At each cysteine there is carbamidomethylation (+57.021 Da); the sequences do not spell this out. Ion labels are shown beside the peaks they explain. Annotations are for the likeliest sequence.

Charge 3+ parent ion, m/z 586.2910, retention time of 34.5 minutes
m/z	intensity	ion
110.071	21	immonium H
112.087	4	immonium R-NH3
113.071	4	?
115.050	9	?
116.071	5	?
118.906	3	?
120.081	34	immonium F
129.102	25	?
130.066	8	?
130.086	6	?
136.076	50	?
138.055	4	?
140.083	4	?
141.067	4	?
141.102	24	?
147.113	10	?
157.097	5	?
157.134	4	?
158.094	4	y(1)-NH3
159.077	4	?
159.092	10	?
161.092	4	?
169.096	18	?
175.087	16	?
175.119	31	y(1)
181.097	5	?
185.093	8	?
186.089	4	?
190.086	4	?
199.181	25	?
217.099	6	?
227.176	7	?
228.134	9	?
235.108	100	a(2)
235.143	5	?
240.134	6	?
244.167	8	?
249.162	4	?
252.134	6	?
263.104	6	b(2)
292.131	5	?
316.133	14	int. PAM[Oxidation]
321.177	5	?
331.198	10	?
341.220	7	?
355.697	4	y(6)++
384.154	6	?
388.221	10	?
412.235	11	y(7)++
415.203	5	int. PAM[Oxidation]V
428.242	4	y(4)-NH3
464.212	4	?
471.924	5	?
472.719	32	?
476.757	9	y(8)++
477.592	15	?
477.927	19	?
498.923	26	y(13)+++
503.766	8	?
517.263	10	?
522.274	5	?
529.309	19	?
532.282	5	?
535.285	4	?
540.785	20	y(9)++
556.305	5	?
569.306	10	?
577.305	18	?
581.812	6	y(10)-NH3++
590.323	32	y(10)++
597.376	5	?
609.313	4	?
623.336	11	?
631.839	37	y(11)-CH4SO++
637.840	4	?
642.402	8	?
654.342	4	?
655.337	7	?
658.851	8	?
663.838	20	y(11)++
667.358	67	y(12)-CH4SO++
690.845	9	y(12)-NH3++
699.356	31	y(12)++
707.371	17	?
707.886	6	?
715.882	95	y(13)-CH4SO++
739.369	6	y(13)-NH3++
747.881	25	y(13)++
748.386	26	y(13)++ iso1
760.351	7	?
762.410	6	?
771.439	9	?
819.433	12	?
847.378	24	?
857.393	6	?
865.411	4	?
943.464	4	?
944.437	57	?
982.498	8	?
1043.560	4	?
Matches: {"DFPAM[Oxidation]VQELHQGGRR": "high, 99%"}
Modified residues: oxidation on M5 | Chemical formula: C74H117N25O23S | Monoisotopic mass: 1755.8475 Da | Bond coverage: 9 of 14 | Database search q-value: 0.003 | Protein match: Lysosomal alpha-glucosidase (GAA, P10253) | Observed mass: 1755.851 Da

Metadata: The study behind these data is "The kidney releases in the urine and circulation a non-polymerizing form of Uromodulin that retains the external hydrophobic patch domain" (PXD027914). The specimen is from Homo sapiens. The sample: material: urine; method: Orbitrap Exploris 480, FAIMS 3 compensation voltages, 180 min gradient. The proteins had been digested by trypsin. MS2 fragmentation method: HCD.